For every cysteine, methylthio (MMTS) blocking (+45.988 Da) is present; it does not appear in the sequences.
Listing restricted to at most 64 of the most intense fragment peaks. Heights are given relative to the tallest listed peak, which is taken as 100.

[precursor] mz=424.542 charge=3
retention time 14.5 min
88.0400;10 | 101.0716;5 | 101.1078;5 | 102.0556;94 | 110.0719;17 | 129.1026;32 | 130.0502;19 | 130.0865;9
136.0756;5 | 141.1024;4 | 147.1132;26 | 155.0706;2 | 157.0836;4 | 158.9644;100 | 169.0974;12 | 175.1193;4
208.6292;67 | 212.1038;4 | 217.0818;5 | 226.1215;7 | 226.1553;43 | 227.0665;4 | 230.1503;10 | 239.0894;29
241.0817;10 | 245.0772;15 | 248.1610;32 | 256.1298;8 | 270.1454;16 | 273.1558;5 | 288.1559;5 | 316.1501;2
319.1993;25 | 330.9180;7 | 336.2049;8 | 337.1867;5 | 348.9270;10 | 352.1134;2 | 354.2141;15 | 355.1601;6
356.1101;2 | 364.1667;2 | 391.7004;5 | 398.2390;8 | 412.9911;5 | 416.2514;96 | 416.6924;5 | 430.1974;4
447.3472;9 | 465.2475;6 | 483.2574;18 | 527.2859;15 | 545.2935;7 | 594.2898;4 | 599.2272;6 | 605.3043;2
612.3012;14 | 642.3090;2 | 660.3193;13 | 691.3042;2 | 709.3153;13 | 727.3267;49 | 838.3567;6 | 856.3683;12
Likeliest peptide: KPQEEDEPATK, secure
Mods: none | Backbone bonds with an ion: 9 of 10 | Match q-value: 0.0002 | Protein match: Transcription factor E2F7 (E2F7, Q96AV8) | Protein positions: 601-611 | Organism: Homo sapiens | Observed mass: 1270.604 Da
Marked peaks: immonium D = 88.0400; immonium Q = 101.0716; a1+ = 101.1078; immonium E = 102.0556; y1-H2O+ = 129.1026; y1-NH3+ = 130.0865; y1+ = 147.1132; b3-NH3++ = 169.0974; y4++ = 208.6292; int. ED-CO = 217.0818; b2+ = 226.1553; int. ED-H2O = 227.0665; y2-H2O+ = 230.1503; int. ED = 245.0772; y2+ = 248.1610; int. PAT = 270.1454; y3+ = 319.1993; b3-H2O+ = 336.2049; b3-NH3+ = 337.1867; b3+ = 354.2141; b6-H2O++ = 355.1601; b6++ = 364.1667; y4-H2O+ = 398.2390; y4+ = 416.2514; b4-H2O+ = 465.2475; b4+ = 483.2574; y5-H2O+ = 527.2859; y5+ = 545.2935; b5-H2O+ = 594.2898; int. PQEED = 599.2272; b5+ = 612.3012; y6-H2O+ = 642.3090; y6+ = 660.3193; b6-H2O+ = 709.3153; b6+ = 727.3267; b7-H2O+ = 838.3567; b7+ = 856.3683

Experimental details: Biological source: Homo sapiens. Sample conditions: strain: HEK293T; material: cells (anti-FLAG immunoprecipitate); time: 48 h after transfection. Digestion was done with trypsin. MS2 spectra: HCD, acquired on Q Exactive.